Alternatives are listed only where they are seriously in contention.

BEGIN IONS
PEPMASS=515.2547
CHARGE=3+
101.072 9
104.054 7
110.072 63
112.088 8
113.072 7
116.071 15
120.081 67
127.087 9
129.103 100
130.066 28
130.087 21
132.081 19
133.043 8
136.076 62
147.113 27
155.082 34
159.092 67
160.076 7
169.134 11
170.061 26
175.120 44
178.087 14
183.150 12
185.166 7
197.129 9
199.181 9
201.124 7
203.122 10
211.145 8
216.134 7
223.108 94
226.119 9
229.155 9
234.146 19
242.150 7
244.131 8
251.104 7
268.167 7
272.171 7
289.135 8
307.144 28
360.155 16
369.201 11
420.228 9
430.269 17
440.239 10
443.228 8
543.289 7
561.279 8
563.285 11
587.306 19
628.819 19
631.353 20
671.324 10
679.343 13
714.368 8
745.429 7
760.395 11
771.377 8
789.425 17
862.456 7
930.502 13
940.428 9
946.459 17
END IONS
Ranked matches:
- WTGPRPFDFAGHR, 99%
Calculated monoisotopic mass: 1542.7480 Da
Matched intensity: 30%
Bonds covered: 7 of 12
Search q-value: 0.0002
Protein match: Chitinase-1 (chit-1, V5IPZ1)
Protein positions: 130-142
Protein's organism: Neurospora crassa
Residues whose order the peaks leave open: G3-R5, P6-D8, G11-H12
Peak annotations: 175.120 is y1; 369.201 is y3; 440.239 is y4; 587.306 is y5; 946.459 is y8; 628.819 is y11^2; 679.343 is y12^2; 940.428 is b8-NH3; 360.155 is PFD internal; 110.072 is imm. H; 112.088 is imm. R-NH3; 120.081 is imm. F; 159.092 is imm. W

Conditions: The sample is from Neurospora crassa. Sample details: strain: FGSC 2489; genotype: wild type; medium: Vogel's salts, pre-grown on 2% sucrose; treatment: cellobiose; dose: 0.5%; time: 2 minute. For digestion, trypsin was used. Measurements were performed with Q Exactive as the instrument.